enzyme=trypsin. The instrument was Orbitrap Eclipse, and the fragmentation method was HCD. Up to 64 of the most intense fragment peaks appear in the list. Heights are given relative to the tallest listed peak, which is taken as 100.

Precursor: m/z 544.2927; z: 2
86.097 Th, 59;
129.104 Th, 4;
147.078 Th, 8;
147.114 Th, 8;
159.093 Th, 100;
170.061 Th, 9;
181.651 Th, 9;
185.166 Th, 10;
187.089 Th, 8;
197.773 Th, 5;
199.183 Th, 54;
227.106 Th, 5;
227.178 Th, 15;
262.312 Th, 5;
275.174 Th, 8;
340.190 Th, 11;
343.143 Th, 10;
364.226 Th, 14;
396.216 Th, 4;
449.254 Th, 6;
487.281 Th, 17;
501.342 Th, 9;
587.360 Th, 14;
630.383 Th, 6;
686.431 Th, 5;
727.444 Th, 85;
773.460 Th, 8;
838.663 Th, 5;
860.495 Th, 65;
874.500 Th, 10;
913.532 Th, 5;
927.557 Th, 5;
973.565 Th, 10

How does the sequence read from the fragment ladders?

The precursor appears at m/z 544.2927 with charge 2+; its neutral mass is 1086.571 Da.

Here is the y series, read from the C-terminus and starting from water plus a proton (19.018):
y1 147.114: +128.096 = K
y ion 275.174: +128.060 = a gap (could be Q, or A + G, in either order)
y ion 501.342: +226.168 = perhaps L/I + L/I
y ion 630.383: +129.041 = E
y ion 727.444: +97.061 = P
y ion 913.532: +186.088 = W
Interval from the last y ion to the full peptide (MH+): 174.05 = a gap (could be A + C, or S + S, in either order)

Together the steps give {174.05}WPE{226.168}{128.060}K, with each open stretch written as its mass.

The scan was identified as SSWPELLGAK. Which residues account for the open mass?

SS weighs 174.064, for the gap of 174.05.
LL weighs 226.168, for the gap of 226.168.
GA weighs 128.059, for the gap of 128.060.
Peptide mass: 1086.571 Da (calculated).

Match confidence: almost certain
Peaks accounted for: y1+ = 147.114 | y3+ = 275.174 | y5+ = 501.342 | y6+ = 630.383 | y7+ = 727.444 | y7++ = 364.226 | y8+ = 913.532 | y1-H2O+ = 129.104 | b3-H2O+ = 343.143 | a2+ = 147.078 | internal-PE = 227.106 | internal-PEL = 340.190 | imm L/I = 86.097 | imm W = 159.093
Likely co-fragmented peptide: LLSSVEALVR, charge 2, m/z 543.83; its peaks: b2+ = 227.178 | y5+ = 587.360 | y6+ = 686.431 | y7+ = 773.460 | y8+ = 860.495